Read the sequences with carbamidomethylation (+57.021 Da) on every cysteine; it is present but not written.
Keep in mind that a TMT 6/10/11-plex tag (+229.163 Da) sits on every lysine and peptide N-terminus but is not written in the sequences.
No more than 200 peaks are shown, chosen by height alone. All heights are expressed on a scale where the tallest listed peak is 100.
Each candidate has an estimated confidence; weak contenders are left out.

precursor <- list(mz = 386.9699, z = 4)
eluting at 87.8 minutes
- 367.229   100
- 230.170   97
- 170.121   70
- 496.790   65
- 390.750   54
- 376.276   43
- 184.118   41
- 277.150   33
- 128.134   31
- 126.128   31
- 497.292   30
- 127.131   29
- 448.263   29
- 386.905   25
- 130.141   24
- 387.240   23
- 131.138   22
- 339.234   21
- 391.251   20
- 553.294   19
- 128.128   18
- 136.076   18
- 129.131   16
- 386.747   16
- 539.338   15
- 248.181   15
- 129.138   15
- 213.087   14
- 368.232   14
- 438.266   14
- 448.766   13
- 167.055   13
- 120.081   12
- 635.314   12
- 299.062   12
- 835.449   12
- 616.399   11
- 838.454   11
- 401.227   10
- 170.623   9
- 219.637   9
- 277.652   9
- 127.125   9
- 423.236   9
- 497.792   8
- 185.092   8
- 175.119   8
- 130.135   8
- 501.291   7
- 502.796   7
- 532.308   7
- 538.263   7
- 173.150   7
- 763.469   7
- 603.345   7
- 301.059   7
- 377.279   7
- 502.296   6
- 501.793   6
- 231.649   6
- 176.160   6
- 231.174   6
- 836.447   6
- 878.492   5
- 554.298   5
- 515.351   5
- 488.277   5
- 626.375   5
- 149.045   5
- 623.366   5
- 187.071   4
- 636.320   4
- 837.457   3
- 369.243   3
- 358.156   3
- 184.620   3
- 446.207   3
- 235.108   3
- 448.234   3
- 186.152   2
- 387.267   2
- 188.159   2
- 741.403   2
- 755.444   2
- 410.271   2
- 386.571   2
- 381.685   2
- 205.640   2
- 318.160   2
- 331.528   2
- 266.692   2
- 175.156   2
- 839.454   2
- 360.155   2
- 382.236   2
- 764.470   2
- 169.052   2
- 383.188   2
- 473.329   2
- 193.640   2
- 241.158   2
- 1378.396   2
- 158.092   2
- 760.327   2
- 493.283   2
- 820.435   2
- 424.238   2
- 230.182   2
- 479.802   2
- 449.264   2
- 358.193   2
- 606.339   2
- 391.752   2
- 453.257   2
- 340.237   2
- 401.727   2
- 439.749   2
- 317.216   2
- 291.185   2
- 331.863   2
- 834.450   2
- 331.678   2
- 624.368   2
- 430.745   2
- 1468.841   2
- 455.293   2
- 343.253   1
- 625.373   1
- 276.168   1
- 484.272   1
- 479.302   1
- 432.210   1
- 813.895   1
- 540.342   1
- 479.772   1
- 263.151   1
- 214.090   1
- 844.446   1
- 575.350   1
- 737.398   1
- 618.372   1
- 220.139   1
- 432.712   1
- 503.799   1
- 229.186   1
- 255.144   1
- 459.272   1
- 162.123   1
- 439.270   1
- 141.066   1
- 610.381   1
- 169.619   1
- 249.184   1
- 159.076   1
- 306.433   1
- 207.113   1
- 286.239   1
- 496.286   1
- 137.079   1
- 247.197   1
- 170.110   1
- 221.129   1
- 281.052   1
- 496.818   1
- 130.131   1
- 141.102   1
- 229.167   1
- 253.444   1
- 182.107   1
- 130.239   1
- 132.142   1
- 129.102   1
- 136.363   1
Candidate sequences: {"HADPDFTRK": "firm, 99%"}
Monoisotopic mass: 1543.8513 Da
Source protein: Inter-alpha-trypsin inhibitor heavy chain H2 (ITIH2, P19823)
Position in protein: 574-582
Species: Homo sapiens
Precursor neutral mass: 1543.850 Da
Residues the ladder does not order: none
Ion assignments:
b1 367.229
tag ion 230.170
y6²⁺ 496.790
y4²⁺ 390.750
y1 376.276
b1²⁺ 184.118
b3²⁺ 277.150
reporter 128.134
reporter 126.128
y6²⁺ M+1 497.292
reporter 127.131
y5²⁺ 448.263
reporter 130.141
reporter 131.138
a1 339.234
y4²⁺ M+1 391.251
b3 553.294
reporter 128.128
reporter 129.131
reporter 129.138
int. DP 213.087
b1 M+1 368.232
b2 438.266
y5²⁺ M+1 448.766
immonium F 120.081
y3-NH3 616.399
b2²⁺ 219.637
b3²⁺ M+1 277.652
reporter 127.125
y6²⁺ M+2 497.792
int. DP-CO 185.092
reporter 130.135
y4-NH3 763.469
y1 M+1 377.279
tag ion M+1 231.174
y5-NH3 878.492
b3 M+1 554.298
y2-NH3 515.351
y6-NH3²⁺ 488.277
int. AD 187.071
b1²⁺ M+1 184.620
a2 410.271
y6³⁺ 331.528
y2²⁺ 266.692
int. PDF 360.155
y4-NH3²⁺ 382.236
y4-NH3 M+1 764.470
b5²⁺ 383.188
y5²⁺ M+2 449.264
y4²⁺ M+2 391.752
a1 M+1 340.237
y5-NH3²⁺ 439.749
y3²⁺ 317.216
y6³⁺ M+1 331.863
int. DP M+1 214.090
b2²⁺ M+1 220.139
b2 M+1 439.270
int. AD-CO 159.076
reporter 130.131
reporter M+1 132.142

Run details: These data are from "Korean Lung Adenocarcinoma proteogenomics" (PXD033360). Source species: Homo sapiens. The sample: material: lung tissue; clinical group: never-smoker lung adenocarcinoma without EGFR or ALK alteration; extract: tryptic peptides, high-pH reversed-phase fraction, global proteome; fraction: 14. Enzymatic digestion was performed using trypsin. Run on Q Exactive, fragmented with HCD.